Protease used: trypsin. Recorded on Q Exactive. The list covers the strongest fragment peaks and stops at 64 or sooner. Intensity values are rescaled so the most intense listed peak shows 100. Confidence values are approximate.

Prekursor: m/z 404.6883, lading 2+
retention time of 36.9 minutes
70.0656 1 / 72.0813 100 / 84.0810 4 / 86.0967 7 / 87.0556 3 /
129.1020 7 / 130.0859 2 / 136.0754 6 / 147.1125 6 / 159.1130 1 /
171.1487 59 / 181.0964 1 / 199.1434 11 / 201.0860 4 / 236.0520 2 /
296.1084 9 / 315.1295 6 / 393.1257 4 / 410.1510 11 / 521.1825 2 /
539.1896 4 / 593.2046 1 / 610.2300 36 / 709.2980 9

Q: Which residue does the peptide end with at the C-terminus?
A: K, that is, lysine.

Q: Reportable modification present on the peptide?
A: Yes (methylthio (MMTS) blocking on C6).

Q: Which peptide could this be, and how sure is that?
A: VVAENC(+45.99)K (confidence 99%)

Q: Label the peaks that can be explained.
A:
* 147.1125 = y1
* 296.1084 = y2
* 410.1510 = y3
* 539.1896 = y4
* 610.2300 = y5
* 709.2980 = y6
* 199.1434 = b2
* 129.1020 = y1-18
* 130.0859 = y1-17
* 393.1257 = y3-17
* 521.1825 = y4-18
* 593.2046 = y5-17
* 171.1487 = a2
* 201.0860 = internal AE
* 315.1295 = internal AEN
* 72.0813 = V immonium
* 84.0810 = K-17 immonium
* 87.0556 = N immonium

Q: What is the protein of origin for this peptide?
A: Glycerol-3-phosphate dehydrogenase [NAD(+)] 1 (GPD1, Q00055), residues 52 to 58.

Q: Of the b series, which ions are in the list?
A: b2.

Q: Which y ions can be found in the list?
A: y1, y2, y3, y4, y5 and y6.